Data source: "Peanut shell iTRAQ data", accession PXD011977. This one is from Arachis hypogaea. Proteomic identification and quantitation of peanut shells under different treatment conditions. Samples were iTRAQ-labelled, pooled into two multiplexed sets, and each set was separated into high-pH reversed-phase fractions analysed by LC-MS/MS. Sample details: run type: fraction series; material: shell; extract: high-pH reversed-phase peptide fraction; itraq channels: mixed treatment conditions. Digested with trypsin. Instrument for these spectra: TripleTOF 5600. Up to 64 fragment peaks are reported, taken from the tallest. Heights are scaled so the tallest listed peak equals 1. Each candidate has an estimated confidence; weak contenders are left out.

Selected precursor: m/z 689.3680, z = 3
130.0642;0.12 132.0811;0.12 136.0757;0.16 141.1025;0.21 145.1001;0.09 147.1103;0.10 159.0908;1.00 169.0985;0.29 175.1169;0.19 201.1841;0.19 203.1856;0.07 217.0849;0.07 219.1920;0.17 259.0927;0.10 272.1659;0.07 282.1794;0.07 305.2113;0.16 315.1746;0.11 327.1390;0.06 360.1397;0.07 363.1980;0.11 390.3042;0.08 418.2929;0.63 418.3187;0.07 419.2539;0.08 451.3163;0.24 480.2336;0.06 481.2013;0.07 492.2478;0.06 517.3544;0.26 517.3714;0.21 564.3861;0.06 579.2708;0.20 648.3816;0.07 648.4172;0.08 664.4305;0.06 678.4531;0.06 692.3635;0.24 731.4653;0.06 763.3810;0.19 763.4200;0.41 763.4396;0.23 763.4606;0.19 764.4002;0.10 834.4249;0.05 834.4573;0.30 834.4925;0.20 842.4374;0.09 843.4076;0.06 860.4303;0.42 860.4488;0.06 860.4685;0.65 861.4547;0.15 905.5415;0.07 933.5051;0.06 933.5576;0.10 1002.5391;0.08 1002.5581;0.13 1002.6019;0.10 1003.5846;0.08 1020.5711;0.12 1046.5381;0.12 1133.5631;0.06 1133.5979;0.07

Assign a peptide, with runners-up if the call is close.
(itraq8)-LVMDAVSWPALSESTR
Estimated confidence: confident

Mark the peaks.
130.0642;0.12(?) 132.0811;0.12(?) 136.0757;0.16(?) 141.1025;0.21(internal PA-CO) 145.1001;0.09(?) 147.1103;0.10(?) 159.0908;1.00(W immonium) 169.0985;0.29(internal PA) 175.1169;0.19(y1+) 201.1841;0.19(?) 203.1856;0.07(?) 217.0849;0.07(?) 219.1920;0.17(?) 259.0927;0.10(?) 272.1659;0.07(?) 282.1794;0.07(internal PAL) 305.2113;0.16(cleaved tag) 315.1746;0.11(?) 327.1390;0.06(?) 360.1397;0.07(?) 363.1980;0.11(y3+) 390.3042;0.08(a1+) 418.2929;0.63(b1+) 418.3187;0.07(?) 419.2539;0.08(?) 451.3163;0.24(?) 480.2336;0.06(?) 481.2013;0.07(?) 492.2478;0.06(y4+) 517.3544;0.26(?) 517.3714;0.21(b2+) 564.3861;0.06(?) 579.2708;0.20(y5+) 648.3816;0.07(?) 648.4172;0.08(b3+) 664.4305;0.06(?) 678.4531;0.06(?) 692.3635;0.24(y6+) 731.4653;0.06(?) 763.3810;0.19(y7+) 763.4200;0.41(?) 763.4396;0.23(b4+) 763.4606;0.19(?) 764.4002;0.10(?) 834.4249;0.05(?) 834.4573;0.30(b5+) 834.4925;0.20(?) 842.4374;0.09(y8-H2O+) 843.4076;0.06(y8-NH3+) 860.4303;0.42(?) 860.4488;0.06(y8+) 860.4685;0.65(?) 861.4547;0.15(?) 905.5415;0.07(?) 933.5051;0.06(?) 933.5576;0.10(?) 1002.5391;0.08(?) 1002.5581;0.13(b7-H2O+) 1002.6019;0.10(?) 1003.5846;0.08(?) 1020.5711;0.12(b7+) 1046.5381;0.12(y9+) 1133.5631;0.06(y10+) 1133.5979;0.07(?)

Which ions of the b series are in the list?
b1, b2, b3, b4, b5 and b7.

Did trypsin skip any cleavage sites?
None were missed.